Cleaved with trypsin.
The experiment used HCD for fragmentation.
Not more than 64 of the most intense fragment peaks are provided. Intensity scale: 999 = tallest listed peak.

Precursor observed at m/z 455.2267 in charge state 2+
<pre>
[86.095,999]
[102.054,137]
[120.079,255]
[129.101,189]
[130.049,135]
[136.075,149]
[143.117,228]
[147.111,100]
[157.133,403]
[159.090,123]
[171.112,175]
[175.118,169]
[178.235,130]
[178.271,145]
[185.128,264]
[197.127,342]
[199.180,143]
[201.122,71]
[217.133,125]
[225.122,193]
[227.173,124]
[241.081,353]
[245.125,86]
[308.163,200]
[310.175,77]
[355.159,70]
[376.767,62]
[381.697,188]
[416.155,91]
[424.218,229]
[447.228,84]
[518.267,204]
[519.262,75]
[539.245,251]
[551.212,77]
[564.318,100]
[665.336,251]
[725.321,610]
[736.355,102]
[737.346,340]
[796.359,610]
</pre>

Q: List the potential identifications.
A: IAWDNYK (prob. 99%)

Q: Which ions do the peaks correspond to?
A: {"86.095": "imm L/I", "129.101": "y1-H2O", "136.075": "imm Y", "147.111": "y1", "157.133": "a2", "159.090": "imm W", "185.128": "b2", "310.175": "y2", "416.155": "internal WDN", "424.218": "y3", "539.245": "y4", "725.321": "y5", "796.359": "y6"}

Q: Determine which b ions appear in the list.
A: b2.

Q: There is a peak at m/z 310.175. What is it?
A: The identity of the m/z 310.175 peak is y2: the last 2 residues (YK), charge 1+.